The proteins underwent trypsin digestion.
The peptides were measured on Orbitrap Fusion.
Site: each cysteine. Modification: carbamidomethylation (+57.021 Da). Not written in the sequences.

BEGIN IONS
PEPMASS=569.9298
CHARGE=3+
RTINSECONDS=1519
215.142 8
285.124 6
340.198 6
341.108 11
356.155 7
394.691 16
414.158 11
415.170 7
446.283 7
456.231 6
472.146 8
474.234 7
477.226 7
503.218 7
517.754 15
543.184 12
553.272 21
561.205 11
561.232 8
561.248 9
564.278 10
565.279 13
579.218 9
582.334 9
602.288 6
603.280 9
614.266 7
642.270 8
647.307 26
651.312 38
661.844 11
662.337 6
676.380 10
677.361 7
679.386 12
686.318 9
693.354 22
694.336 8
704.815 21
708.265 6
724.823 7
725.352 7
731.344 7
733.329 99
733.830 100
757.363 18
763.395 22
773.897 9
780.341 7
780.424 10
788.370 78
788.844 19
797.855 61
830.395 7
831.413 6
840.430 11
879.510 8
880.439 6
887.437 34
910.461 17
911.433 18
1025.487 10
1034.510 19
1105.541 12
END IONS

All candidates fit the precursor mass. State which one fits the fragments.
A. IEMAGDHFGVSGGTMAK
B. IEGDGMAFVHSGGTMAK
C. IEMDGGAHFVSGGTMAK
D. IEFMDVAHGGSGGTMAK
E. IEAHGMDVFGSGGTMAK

Answer: B
b and y ions that find a matching peak: 4 for A, 13 for B, 8 for C, 4 for D and 4 for E.

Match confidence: 99%
Annotation: 733.83 y15++ M+1 | 733.33 y15++ | 788.37 y8 | 797.86 y16++ | 651.31 y7 | 887.44 y9 | 647.31 y13++ | 704.82 y14++ | 553.27 y11++ | 1034.51 y10 | 788.84 y16-H2O++ | 394.69 y8++ | 517.75 y10++ | 1105.54 y11 | 564.28 y6 | 215.14 a2 | 724.82 y15-NH3++